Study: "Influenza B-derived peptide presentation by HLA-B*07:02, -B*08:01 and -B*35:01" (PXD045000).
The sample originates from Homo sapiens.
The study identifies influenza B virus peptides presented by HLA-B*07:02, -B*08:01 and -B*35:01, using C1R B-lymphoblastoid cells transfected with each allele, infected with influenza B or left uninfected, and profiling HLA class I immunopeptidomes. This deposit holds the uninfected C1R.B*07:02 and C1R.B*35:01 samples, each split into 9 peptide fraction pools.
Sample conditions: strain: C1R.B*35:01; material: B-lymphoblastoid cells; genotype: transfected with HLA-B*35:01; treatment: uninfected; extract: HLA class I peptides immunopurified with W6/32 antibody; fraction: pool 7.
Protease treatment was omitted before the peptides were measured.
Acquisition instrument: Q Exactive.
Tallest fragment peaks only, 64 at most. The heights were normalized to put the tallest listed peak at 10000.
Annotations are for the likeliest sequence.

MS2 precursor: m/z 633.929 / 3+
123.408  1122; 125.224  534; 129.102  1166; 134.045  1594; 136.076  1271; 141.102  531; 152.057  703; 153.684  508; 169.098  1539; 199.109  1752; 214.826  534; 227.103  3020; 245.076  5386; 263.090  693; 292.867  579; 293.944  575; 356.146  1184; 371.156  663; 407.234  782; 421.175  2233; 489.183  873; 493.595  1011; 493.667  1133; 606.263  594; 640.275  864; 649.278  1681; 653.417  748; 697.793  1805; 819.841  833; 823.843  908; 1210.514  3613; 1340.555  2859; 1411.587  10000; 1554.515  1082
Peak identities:
- 134.045: y1
- 136.076: imm Y
- 141.102: a2
- 169.098: b2
- 199.109: int(PE-CO)
- 227.103: int(PE)
- 245.076: y2-H2O
- 263.090: y2
- 356.146: int(PEE)
- 371.156: b4
- 489.183: y4
- 640.275: b12-H2O++
- 649.278: b12++
- 1210.514: b11
- 1411.587: b13
Candidate: APSDGYYRGNESNPEED
Conf.: 90%
PTMs: none
Chemical formula: C78H110N22O34
Calculated mass: 1898.7555 Da
Matched intensity: 64%
Protein: Synaptic vesicle glycoprotein 2B (SV2B, Q7L1I2)
Taxon: Homo sapiens
Measured neutral mass: 1898.765 Da